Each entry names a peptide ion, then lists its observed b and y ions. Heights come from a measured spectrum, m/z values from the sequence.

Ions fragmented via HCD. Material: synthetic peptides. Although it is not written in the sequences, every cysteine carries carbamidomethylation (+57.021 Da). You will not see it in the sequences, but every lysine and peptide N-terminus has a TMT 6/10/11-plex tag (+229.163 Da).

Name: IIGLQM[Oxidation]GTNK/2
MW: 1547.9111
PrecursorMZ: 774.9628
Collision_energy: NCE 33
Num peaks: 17
343.25 100 b1+
376.28 22 y1+
456.34 53 b2+
490.32 18 y2+
513.36 26 b3+
591.37 6 y3+
603.84 3 y9++
626.44 25 b4+
648.39 23 y4+
754.50 20 b5+
795.42 6 y5+
901.54 2 b6+
923.48 4 y6+
1036.57 2 y7+
1093.59 8 y8+
1173.65 1 b9+
1206.67 7 y9+

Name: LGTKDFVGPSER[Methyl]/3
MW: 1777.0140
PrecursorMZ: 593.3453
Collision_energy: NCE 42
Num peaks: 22
189.13 85 y1+
318.18 5 y2+
343.25 21 b1+
400.28 10 b2+
405.21 3 y3+
429.79 5 b4++
487.31 100 b5++
501.32 6 b3+
502.26 11 y4+
559.28 30 y5+
560.84 40 b6++
610.38 22 b7++
638.89 27 b8++
658.35 11 y6+
687.41 2 b9++
689.88 3 y10++
718.39 23 y11++
730.93 5 b10++
795.45 5 b11++
805.42 46 y7+
920.45 9 y8+
973.61 3 b5+

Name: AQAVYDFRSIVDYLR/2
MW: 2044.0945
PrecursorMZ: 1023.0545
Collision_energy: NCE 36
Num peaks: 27
175.12 51 y1+
288.20 4 y2+
301.21 20 b1+
429.27 20 b2+
451.27 100 y3+
500.30 22 b3+
566.29 4 y4+
584.83 22 y9++
590.82 2 b8++
599.37 22 b4+
642.34 2 y10++
665.36 3 y5+
740.41 2 b11++
762.43 10 b5+
773.41 2 y12++
778.45 3 y6+
797.92 24 b12++
808.93 2 y13++
865.48 11 y7+
872.95 3 y14++
877.46 56 b6+
879.46 8 b13++
936.00 5 b14++
1024.53 3 b7+
1168.65 17 y9+
1180.63 4 b8+
1594.84 10 b12+

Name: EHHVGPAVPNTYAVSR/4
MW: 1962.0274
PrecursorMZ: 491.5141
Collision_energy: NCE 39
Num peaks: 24
175.12 19 y1+
262.15 19 y2+
317.17 63 b3++
359.21 12 b1+
361.22 32 y3+
366.70 28 b4++
395.21 54 b5++
432.26 84 y4+
443.74 26 b6++
454.24 1 y8++
479.26 100 b7++
496.27 53 b2+
528.79 47 b8++
577.32 2 b9++
595.32 31 y5+
633.33 36 b3+
634.34 15 b10++
696.37 16 y6+
732.40 19 b4+
789.42 9 b5+
810.41 9 y7+
907.46 4 y8+
957.51 4 b7+
1056.58 5 b8+

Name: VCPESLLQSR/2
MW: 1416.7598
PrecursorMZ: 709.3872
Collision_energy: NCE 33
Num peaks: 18
175.12 26 y1+
262.15 7 y2+
329.24 72 b1+
390.21 4 y3+
489.27 50 b2+
503.29 4 y4+
545.27 3 y9++
616.38 3 y5+
703.41 30 y6+
715.36 22 b4+
802.40 25 b5+
832.45 4 y7+
915.48 45 b6+
929.51 72 y8+
1028.56 36 b7+
1089.54 100 y9+
1156.62 15 b8+
1243.66 13 b9+

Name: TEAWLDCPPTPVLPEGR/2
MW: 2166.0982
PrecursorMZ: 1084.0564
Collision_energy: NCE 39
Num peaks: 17
175.12 24 y1+
232.14 39 y2+
331.22 32 b1+
458.24 72 y4+
460.26 85 b2+
531.30 100 b3+
571.32 16 y5+
717.38 56 b4+
767.44 50 y7+
830.46 26 b5+
945.49 72 b6+
965.54 20 y9+
1062.59 71 y10+
1105.52 39 b7+
1222.62 90 y11+
1337.65 29 y12+
1400.67 18 b10+

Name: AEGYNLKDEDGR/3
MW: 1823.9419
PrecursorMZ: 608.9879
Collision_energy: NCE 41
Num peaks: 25
175.12 13 y1+
232.14 100 y2+
301.21 11 b1+
347.17 9 y3+
430.25 12 b2+
474.75 1 y6++
476.21 24 y4+
487.27 15 b3+
531.29 2 y7++
588.31 2 y8++
591.24 6 y5+
617.86 5 b7++
650.33 10 b4+
669.85 1 y9++
675.38 15 b8++
698.36 5 y10++
739.90 3 b9++
762.88 3 y11++
764.38 16 b5+
797.41 15 b10++
825.92 8 b11++
877.46 6 b6+
948.49 2 y6+
1061.58 1 y7+
1175.62 2 y8+